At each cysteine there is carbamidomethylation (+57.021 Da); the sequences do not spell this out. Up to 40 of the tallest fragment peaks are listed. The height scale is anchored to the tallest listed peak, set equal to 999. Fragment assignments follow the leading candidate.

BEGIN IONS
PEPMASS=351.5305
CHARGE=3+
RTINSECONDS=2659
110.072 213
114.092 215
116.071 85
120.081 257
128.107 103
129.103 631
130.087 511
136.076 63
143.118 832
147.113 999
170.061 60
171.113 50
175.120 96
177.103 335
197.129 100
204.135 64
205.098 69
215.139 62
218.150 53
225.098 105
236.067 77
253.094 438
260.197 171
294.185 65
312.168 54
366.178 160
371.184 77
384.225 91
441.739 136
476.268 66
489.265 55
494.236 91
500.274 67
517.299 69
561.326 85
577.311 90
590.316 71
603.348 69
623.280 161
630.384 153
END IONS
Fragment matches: 147.113 y1, 260.197 y2, 517.299 y4, 630.384 y5, 384.225 y6²⁺, 441.739 y7²⁺, 171.113 b2, 129.103 y1-H2O, 130.087 y1-NH3, 500.274 y4-NH3, 143.118 a2, 225.098 int DH-CO, 253.094 int DH, 366.178 int LDH, 494.236 int DHIQ, 110.072 Imm-H
Possible identities:
  GLDHIQEIK, high, 99%
Molecular formula: C46H77N13O15
Share of listed intensity explained: 66%
Bonds covered: 6 of 8
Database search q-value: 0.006
Neutral mass: 1051.570 Da
Residues whose order the peaks leave open: G1-L2, Q6-E7

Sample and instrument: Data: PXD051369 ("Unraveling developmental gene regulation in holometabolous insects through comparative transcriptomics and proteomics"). Species sampled: Bombyx mori. Sample details: material: whole animal; time: pupa, day 3 post-pupation; stage: pupa. The peptides result from digestion with trypsin. Measured on Orbitrap Exploris 480 (HCD).